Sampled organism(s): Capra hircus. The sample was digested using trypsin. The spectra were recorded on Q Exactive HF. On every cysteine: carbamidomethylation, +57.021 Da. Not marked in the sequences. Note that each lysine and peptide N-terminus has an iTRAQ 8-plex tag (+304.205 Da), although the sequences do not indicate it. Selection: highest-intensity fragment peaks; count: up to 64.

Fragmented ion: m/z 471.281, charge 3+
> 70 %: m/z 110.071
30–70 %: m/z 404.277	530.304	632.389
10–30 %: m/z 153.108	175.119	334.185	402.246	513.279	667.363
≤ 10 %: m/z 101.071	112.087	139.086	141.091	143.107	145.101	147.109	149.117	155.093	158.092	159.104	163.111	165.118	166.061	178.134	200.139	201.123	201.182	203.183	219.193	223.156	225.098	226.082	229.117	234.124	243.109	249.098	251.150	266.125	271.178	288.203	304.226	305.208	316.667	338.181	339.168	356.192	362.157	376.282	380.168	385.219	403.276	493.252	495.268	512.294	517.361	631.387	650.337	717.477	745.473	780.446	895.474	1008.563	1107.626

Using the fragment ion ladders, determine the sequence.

Taking the precursor at m/z 471.281 with its charge of 3+, we get a neutral mass of 1410.821 Da.

y-ion ladder, read starting at the C-terminus, from H2O plus a proton (19.018):
y1 175.119: +156.101 = R
y2 288.203: +113.084 = L/I
y3 402.246: +114.043 = N
y4 530.304: +128.058 = Q
y5 667.363: +137.059 = H
y6 780.446: +113.083 = L/I
y7 895.474: +115.028 = D
y8 1008.563: +113.089 = L/I
From the last y ion to the whole peptide (MH+): 403.27 = V with the terminal +304.21

b series, N-terminal end first, starting from the mass of a proton (1.007):
b1 404.277: +403.270 = V with the terminal +304.21
b2 517.361: +113.084 = L/I
b3 632.389: +115.028 = D
b4 745.473: +113.084 = L/I

The match is VLDIHQNLR (calculated mass 1410.825 Da). Caveat: nothing in these steps tells L from I.

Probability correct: 0.99
Explained peaks:
  101.071 Q immonium
  110.071 H immonium
  112.087 R-NH3 immonium
  158.092 y(1)-NH3
  175.119 y(1)
  201.123 int LD-CO
  223.156 int IH-CO
  229.117 int LD
  243.109 int QN
  251.150 int IH
  266.125 int HQ
  271.178 y(2)-NH3
  288.203 y(2)
  334.185 y(5)^2+
  356.192 int QNL
  376.282 a(1)
  380.168 int HQN
  385.219 y(3)-NH3
  402.246 y(3)
  404.277 b(1)
  493.252 int IHQN
  512.294 y(4)-H2O
  513.279 y(4)-NH3
  517.361 b(2)
  530.304 y(4)
  632.389 b(3)
  650.337 y(5)-NH3
  667.363 y(5)
  717.477 a(4)
  745.473 b(4)
  780.446 y(6)
  895.474 y(7)
  1008.563 y(8)